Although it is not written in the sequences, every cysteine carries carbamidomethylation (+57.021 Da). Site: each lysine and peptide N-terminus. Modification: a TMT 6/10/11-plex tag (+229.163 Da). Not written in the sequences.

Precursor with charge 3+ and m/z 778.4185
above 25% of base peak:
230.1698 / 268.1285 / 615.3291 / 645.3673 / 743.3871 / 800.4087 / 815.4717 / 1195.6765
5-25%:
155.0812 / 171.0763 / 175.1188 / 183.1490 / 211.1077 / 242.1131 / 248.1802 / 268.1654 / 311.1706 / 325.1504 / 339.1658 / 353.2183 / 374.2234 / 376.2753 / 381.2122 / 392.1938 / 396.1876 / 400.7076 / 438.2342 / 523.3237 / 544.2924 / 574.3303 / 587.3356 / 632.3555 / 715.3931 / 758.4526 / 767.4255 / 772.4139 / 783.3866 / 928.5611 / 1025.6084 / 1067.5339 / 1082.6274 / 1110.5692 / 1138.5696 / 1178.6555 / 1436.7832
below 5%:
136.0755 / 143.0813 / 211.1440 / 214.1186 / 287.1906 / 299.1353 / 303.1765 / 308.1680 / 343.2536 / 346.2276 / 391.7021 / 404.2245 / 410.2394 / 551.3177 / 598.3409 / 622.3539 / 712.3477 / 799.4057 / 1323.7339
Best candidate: GSP[Oxidation]GAQGPP[Oxidation]GAP[Oxidation]GPLGIAGITGAR
How sure: leaning
Measured neutral mass: 2332.234 Da
Identified fragments: 143.08 internal P[Oxidation]G-28; 155.08 internal GP; 171.08 internal P[Oxidation]G; 175.12 y1; 183.15 internal PL-28; 211.11 internal PP[Oxidation]; 211.14 internal PL; 230.17 intact tag; 242.11 internal P[Oxidation]GA; 268.13 internal GPP[Oxidation]; 268.17 internal GPL; 287.19 b1; 299.14 internal GAP[Oxidation]G; 303.18 y3; 325.15 internal GPP[Oxidation]G; 339.17 internal PP[Oxidation]GA; 346.23 a2; 374.22 b2; 381.21 internal P[Oxidation]GPL; 396.19 internal QGPP[Oxidation]; 404.22 y4; 438.23 internal P[Oxidation]GPLG; 544.29 b4; 551.32 internal P[Oxidation]GPLGI; 574.33 y6; 587.34 a5; 598.34 y13^2+; 615.33 b5; 645.37 y7; 715.39 a6; 743.39 b6; 758.45 y8; 767.43 y17^2+; 772.41 p-18^3+; 783.39 b7-17; 800.41 b7; 815.47 y9; 928.56 y10; 1025.61 y11; 1067.53 b10; 1082.63 y12; 1110.57 a11; 1138.57 b11; 1178.66 y13-17; 1195.68 y13; 1323.73 y15; 1436.78 y16

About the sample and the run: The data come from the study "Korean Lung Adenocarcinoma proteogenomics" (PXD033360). organism=Homo sapiens. Recorded for this sample: material: lung tissue; clinical group: never-smoker lung adenocarcinoma without EGFR or ALK alteration; extract: tryptic peptides, high-pH reversed-phase fraction, global proteome; fraction: 24. Cleaved with trypsin. The fragmentation method was HCD, and the measurements were made on Q Exactive.